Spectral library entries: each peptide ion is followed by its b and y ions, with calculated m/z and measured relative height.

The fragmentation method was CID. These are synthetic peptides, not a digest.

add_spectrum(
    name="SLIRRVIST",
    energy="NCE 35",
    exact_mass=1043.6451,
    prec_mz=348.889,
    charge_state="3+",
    mzs=[120.066,201.123,207.098,288.179,313.708,320.182,363.243,366.230,419.785,422.772,463.301,470.309,479.314,626.410],
    intensities=[7,11,5,1,5,1,2,1,27,57,100,1,3,1],
    ion=["y1","b2","y2","y5++","b5++","y3","b6++","y6++","b7++","y7++","b8++","b4","y8++","b5"]
)

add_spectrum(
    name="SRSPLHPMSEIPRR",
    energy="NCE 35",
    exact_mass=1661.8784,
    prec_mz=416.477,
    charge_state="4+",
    mzs=[143.429,166.090,166.114,175.119,181.124,214.616,214.640,224.138,244.140,253.149,259.145,271.158,271.182,329.180,331.172,331.220,335.703,339.688,374.850,374.866,379.219,388.214,412.545,412.561,428.225,428.273,444.740,444.896,444.912,453.734,473.922,493.266,496.930,497.250,525.956,541.309,541.357,561.772,561.795,618.314,618.338,670.399,678.368,710.380,757.432,775.421,888.472,906.461,985.525,993.493,1122.536,1122.584,1235.620,1235.668],
    intensities=[1,1,1,3,1,3,3,1,1,1,1,26,26,61,2,2,1,30,8,8,10,2,1,1,4,4,19,19,19,2,3,100,1,3,1,34,34,18,18,2,2,1,19,1,1,1,1,1,1,1,1,1,1,1],
    ion=["y3+++","b3++","y2++","y1","y4+++","b4++","y3++","y5+++","b2","y6+++","b7+++","b5++","y4++","y8+++","b3","y2","y5++","b6++","b10+++","y9+++","y6++","b7++","b11+++","y10+++","b4","y3","y7++","b12+++","y11+++","b8++","y12+++","y8++","b13+++","b9++","y13+++","b5","y4","b10++","y9++","b11++","y10++","y5","b6","y12++","y6","b7","y7","b8","y8","b9","b10","y9","b11","y10"]
)

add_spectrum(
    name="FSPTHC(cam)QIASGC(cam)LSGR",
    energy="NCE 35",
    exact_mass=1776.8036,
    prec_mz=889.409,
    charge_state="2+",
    mzs=[319.172,332.160,404.193,432.257,433.208,486.224,565.258,570.267,592.287,604.779,649.309,673.309,673.784,723.832,730.298,730.326,736.341,772.359,807.378,815.875,858.356,920.462,971.440,1042.477,1048.520,1129.510,1186.531,1208.551,1345.610,1346.562,1446.658,1459.646,1543.710,1546.678,1603.699],
    intensities=[2,1,1,2,1,1,1,5,3,1,11,26,26,3,6,6,22,100,38,8,11,12,15,12,16,4,1,34,9,4,3,3,2,1,2],
    ion=["y3","b3","y8++","y4","b4","b8++","b10++","b5","y5","y11++","y6","y12++","b12++","y13++","b6","b13++","y7","y14++","y8","y15++","b7","y9","b8","b9","y10","b10","b11","y11","y12","b12","y13","b13","y14","b14","b15"]
)

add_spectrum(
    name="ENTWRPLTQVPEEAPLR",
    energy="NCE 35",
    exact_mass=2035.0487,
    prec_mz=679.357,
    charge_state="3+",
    mzs=[193.132,228.650,244.093,288.203,293.171,344.164,345.140,385.256,406.219,456.293,499.756,519.783,531.220,563.786,570.306,585.336,613.320,626.848,661.846,687.321,714.378,726.367,753.425,784.374,790.889,811.431,826.407,846.465,874.934,896.989,897.458,910.499,931.476,998.505,1038.558,1126.564,1139.605,1225.632,1252.690,1322.685,1451.728],
    intensities=[1,1,1,1,1,1,1,4,72,10,1,1,1,10,2,8,48,1,3,2,6,3,2,1,3,100,3,7,1,7,7,5,1,1,1,2,1,14,1,1,1],
    ion=["y3++","y4++","b2","y2","y5++","b5++","b3","y3","y7++","y4","b8++","y9++","b4","b9++","y10++","y5","b10++","y11++","b11++","b5","y6","b12++","y13++","b6","b13++","y7","b14++","y14++","b15++","y15++","b7","y8","b16++","b8","y9","b9","y10","b10","y11","b11","b12"]
)

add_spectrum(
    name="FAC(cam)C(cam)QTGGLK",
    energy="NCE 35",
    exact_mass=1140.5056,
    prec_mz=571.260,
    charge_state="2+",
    mzs=[219.113,238.147,260.197,302.177,317.218,374.240,379.143,382.192,462.207,475.287,497.726,539.174,603.346,667.233,763.377,768.280,825.302,882.323,923.407,994.444,995.407],
    intensities=[7,1,1,1,3,11,11,6,100,10,18,24,12,2,30,2,1,1,32,6,11],
    ion=["b2","y5++","y2","y6++","y3","y4","b3","y7++","y8++","y5","y9++","b4","y6","b5","y7","b6","b7","b8","y8","y9","b9"]
)

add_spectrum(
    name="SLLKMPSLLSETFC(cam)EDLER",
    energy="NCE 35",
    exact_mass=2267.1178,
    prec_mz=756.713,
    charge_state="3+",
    mzs=[287.175,304.162,314.207,331.161,379.217,411.177,417.246,442.302,484.711,492.302,532.273,535.235,573.343,599.756,600.339,643.272,650.863,661.315,670.396,699.814,724.397,804.412,821.346,868.934,870.512,913.919,926.447,968.414,982.989,983.596,1034.508,1047.510,1069.462,1070.628,1091.050,1198.505,1199.670,1285.536,1300.718,1398.621,1511.705,1695.789],
    intensities=[3,5,2,11,6,8,13,6,18,22,25,28,12,39,15,72,59,53,28,87,100,39,71,31,35,19,28,62,29,43,40,61,35,26,11,7,14,10,4,3,1,1],
    ion=["b5++","y2","b3","y5++","b7++","y6++","y3","b4","y7++","b9++","y4","y8++","b5","y9++","b11++","y10++","b12++","y5","b6","y11++","b13++","b14++","y6","b15++","b8","y15++","b16++","y7","b17++","b9","y17++","b18++","y8","b10","y18++","y9","b11","y10","b12","y11","y12","y14"]
)

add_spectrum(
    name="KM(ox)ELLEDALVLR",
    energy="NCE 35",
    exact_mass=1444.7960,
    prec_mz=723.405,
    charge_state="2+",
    mzs=[276.138,288.203,343.713,380.699,387.271,405.180,408.235,438.213,464.777,473.731,500.355,518.264,521.319,530.273,571.393,579.807,585.840,631.348,636.349,659.358,760.391,815.462,875.418,928.546,946.455,1041.630,1059.539,1158.608,1170.673,1271.692,1317.708],
    intensities=[6,11,1,1,17,4,1,2,1,2,14,7,1,1,100,1,1,14,1,10,10,92,39,96,4,52,8,10,68,8,49],
    ion=["b2","y2","y6++","b6++","y3","b3","y7++","b7++","y8++","b8++","y4","b4","y9++","b9++","y5","b10++","y10++","b5","b11++","y11++","b6","y7","b7","y8","b8","y9","b9","b10","y10","b11","y11"]
)

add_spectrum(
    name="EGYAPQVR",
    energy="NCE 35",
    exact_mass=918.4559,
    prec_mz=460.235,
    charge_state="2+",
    mzs=[175.119,187.071,250.153,274.187,285.672,350.135,367.203,395.714,402.246,421.172,499.299,518.225,570.336,646.283,733.399,745.352,790.421],
    intensities=[4,1,8,4,3,3,4,1,3,4,100,1,9,1,1,1,1],
    ion=["y1","b2","y4++","y2","y5++","b3","y6++","y7++","y3","b4","y4","b5","y5","b6","y6","b7","y7"]
)

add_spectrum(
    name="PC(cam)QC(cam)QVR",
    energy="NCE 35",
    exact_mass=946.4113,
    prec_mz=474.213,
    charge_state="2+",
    mzs=[175.119,258.091,274.187,345.671,386.149,402.246,425.687,562.277,674.238,690.335,773.307,850.366],
    intensities=[26,41,10,5,16,20,69,44,16,100,28,30],
    ion=["y1","b2","y2","y5++","b3","y3","y6++","y4","b5","y5","b6","y6"]
)

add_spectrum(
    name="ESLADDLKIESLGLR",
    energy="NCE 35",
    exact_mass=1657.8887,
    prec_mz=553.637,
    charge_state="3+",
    mzs=[173.116,175.119,217.082,229.658,273.174,288.203,330.166,337.695,345.224,394.237,401.203,458.285,458.309,493.264,514.827,516.230,545.341,557.785,572.340,601.301,629.854,631.257,657.843,665.372,674.383,686.354,721.914,744.341,765.430,787.467,872.436,915.562,985.520,1114.563],
    intensities=[2,4,2,2,5,7,2,5,100,12,2,43,43,1,26,5,72,1,42,1,93,14,4,61,26,2,22,1,3,7,1,1,1,1],
    ion=["y3++","y1","b2","y4++","y5++","y2","b3","y6++","y3","y7++","b4","y8++","y4","b9++","y9++","b5","y5","b10++","y10++","b11++","y11++","b6","b12++","y12++","y6","b13++","y13++","b7","y14++","y7","b8","y8","b9","b10"]
)